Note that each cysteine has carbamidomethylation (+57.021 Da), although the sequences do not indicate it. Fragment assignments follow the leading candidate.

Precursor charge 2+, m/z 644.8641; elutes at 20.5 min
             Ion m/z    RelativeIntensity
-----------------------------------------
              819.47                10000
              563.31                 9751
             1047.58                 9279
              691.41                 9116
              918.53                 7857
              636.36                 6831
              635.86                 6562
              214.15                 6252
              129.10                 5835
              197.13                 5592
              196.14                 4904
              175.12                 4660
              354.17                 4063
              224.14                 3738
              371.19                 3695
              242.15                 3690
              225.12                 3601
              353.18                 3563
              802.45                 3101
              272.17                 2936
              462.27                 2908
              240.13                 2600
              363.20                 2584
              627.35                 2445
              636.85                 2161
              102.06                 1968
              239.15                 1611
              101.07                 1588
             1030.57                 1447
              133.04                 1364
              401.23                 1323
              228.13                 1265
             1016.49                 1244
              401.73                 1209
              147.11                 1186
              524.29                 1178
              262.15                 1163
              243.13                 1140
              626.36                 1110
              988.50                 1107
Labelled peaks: y1 (175.12), y2 (262.15), y3 (363.20), y4 (462.27), y5 (563.31), y6 (691.41), y7 (819.47), y8 (918.53), y9 (1047.58), y9++ (524.29), b2 (242.15), b3 (371.19), y7-NH3 (802.45), y7-H2O++ (401.23), y7-NH3++ (401.73), b2-H2O (224.14), b2-NH3 (225.12), b3-H2O (353.18), b3-NH3 (354.17), a1 (101.07), a2 (214.15), precursor-H2O++ (635.86), precursor-NH3++ (636.36), int(VQ) (228.13), int(LE) (243.13), E immonium (102.06)
Assignment: QLEVQKTVTSR - confident
PTMs: none | Elemental formula: C54H97N17O19 | Calculated monoisotopic mass: 1287.7147 Da | Bonds covered: 9 of 10

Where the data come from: The sample: run type: standard. Fragmentation by HCD. The sample consists of synthetic peptides.